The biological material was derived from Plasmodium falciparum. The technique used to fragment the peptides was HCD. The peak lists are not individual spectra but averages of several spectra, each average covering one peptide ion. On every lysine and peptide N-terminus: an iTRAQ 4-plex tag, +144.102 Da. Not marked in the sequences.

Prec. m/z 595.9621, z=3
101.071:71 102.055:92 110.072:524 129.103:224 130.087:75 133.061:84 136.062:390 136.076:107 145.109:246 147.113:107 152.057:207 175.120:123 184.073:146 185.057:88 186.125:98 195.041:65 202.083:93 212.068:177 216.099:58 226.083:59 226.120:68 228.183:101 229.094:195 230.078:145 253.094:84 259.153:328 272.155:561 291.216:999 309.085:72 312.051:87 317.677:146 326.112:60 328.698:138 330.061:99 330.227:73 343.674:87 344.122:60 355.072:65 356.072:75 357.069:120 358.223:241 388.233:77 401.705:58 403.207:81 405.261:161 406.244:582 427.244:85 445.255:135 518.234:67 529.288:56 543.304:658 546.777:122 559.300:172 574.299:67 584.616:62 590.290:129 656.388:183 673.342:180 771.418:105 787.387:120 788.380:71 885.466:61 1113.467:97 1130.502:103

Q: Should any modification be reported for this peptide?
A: None to report.

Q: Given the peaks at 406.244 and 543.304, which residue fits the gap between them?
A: The step is 137.060; histidine (H) has residue mass 137.059 and matches it.

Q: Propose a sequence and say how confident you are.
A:
1) NVSNNNNNDIHDK - secure, 99%

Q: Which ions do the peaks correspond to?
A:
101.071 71 n/a
102.055 92 n/a
110.072 524 immonium H
129.103 224 n/a
130.087 75 n/a
133.061 84 n/a
136.062 390 n/a
136.076 107 n/a
145.109 246 tag ion
147.113 107 n/a
152.057 207 n/a
175.120 123 n/a
184.073 146 int SN-H2O
185.057 88 n/a
186.125 98 n/a
195.041 65 n/a
202.083 93 int SN
212.068 177 n/a
216.099 58 n/a
226.083 59 n/a
226.120 68 n/a
228.183 101 n/a
229.094 195 int NN
230.078 145 int ND
253.094 84 int HD
259.153 328 b(1)
272.155 561 y(3)++
291.216 999 y(1)
309.085 72 n/a
312.051 87 n/a
317.677 146 n/a
326.112 60 n/a
328.698 138 y(4)++
330.061 99 n/a
330.227 73 a(2)
343.674 87 n/a
344.122 60 int NND
355.072 65 n/a
356.072 75 n/a
357.069 120 n/a
358.223 241 b(2)
388.233 77 y(2)-H2O
401.705 58 n/a
403.207 81 n/a
405.261 161 n/a
406.244 582 y(2)
427.244 85 b(3)-H2O
445.255 135 b(3)
518.234 67 n/a
529.288 56 n/a
543.304 658 y(3)
546.777 122 n/a
559.300 172 b(4)
574.299 67 n/a
584.616 62 n/a
590.290 129 precursor-NH3+++
656.388 183 y(4)
673.342 180 b(5)
771.418 105 y(5)
787.387 120 b(6)
788.380 71 b(6) isotope
885.466 61 y(6)
1113.467 97 b(9)-NH3
1130.502 103 b(9)

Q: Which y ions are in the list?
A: y1, y2, y3, y4, y5 and y6.

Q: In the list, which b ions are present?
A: b1, b2, b3, b4, b5, b6 and b9.

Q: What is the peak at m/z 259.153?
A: What appears at m/z 259.153 is b(1), namely the first residue (N), charge 1+.